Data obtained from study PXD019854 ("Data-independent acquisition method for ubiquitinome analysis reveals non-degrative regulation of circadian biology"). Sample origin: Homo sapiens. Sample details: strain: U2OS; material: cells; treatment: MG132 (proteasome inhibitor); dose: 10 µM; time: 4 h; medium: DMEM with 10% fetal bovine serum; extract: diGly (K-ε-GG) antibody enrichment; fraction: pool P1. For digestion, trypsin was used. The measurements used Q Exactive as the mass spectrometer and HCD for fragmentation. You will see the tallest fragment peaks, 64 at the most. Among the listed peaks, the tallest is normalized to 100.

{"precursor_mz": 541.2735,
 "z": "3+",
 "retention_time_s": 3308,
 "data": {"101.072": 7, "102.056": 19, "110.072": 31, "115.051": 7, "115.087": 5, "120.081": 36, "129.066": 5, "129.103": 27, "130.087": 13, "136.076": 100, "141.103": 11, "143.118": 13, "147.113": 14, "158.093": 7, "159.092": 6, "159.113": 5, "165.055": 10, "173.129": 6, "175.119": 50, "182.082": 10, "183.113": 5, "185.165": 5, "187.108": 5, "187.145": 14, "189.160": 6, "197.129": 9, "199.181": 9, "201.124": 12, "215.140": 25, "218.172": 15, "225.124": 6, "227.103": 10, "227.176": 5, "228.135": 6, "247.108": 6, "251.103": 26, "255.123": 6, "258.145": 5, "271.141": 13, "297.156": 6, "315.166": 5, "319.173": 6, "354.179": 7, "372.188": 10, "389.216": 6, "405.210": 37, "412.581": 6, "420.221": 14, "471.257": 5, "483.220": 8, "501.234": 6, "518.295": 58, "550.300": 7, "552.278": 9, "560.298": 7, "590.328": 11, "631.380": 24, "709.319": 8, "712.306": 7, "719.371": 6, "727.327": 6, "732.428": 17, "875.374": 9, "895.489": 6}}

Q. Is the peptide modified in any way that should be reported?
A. Yes, list a diglycine remnant of ubiquitin on K2.

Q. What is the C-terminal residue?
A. R = arginine.

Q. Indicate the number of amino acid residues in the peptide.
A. Residues: 12.

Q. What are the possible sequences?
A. EK[GG]EPEYTLLTER (0.99)

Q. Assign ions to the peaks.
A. {"102.056": "a(1)", "136.076": "Imm-Y", "158.093": "y(1)-NH3", "175.119": "y(1)", "187.145": "TL-CO internal", "197.129": "TL-H2O internal", "199.181": "LL-CO internal", "215.140": "TL internal", "227.103": "EP internal", "227.176": "LL internal", "354.179": "b(2)-H2O", "372.188": "b(2)", "405.210": "y(3)", "483.220": "b(3)-H2O", "501.234": "b(3)", "518.295": "y(4)", "631.380": "y(5)", "709.319": "b(5)-H2O", "727.327": "b(5)", "732.428": "y(6)", "895.489": "y(7)"}

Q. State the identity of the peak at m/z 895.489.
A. Peak at m/z 895.489, assigned y(7): the last 7 residues (YTLLTER), charge 1+.

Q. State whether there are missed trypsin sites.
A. None present.

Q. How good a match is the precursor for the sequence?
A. Calculated m/z: 541.2738; error: -0.5 ppm.